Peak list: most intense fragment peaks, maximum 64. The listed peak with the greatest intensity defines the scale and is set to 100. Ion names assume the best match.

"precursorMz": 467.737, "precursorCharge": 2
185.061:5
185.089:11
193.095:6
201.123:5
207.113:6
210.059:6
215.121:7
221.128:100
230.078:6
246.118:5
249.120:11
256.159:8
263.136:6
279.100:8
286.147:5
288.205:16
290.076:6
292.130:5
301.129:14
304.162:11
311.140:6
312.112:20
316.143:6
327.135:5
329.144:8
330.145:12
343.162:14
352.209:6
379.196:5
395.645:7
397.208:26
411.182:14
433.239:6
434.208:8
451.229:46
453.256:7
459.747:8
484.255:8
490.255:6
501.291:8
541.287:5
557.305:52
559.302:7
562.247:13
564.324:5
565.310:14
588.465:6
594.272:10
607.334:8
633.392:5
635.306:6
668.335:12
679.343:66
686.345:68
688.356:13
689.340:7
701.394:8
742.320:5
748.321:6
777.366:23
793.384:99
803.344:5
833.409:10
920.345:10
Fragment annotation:
221.128	a2
249.120	b2
288.205	y2
557.305	y5
668.335	y6-18
686.345	y6
833.409	y7
Shortlist: {"TFEGPDIR": "fairly high, 95%"}
Formula: C41H63N11O14
Theoretical neutral mass: 933.4556 Da
Share of listed intensity explained: 29%
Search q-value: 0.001
Species: Mus musculus
Peptide ends: one end was not made by the enzyme

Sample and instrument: Sample species: Mus musculus. Proteolytic enzyme: trypsin. Data acquired on impact II.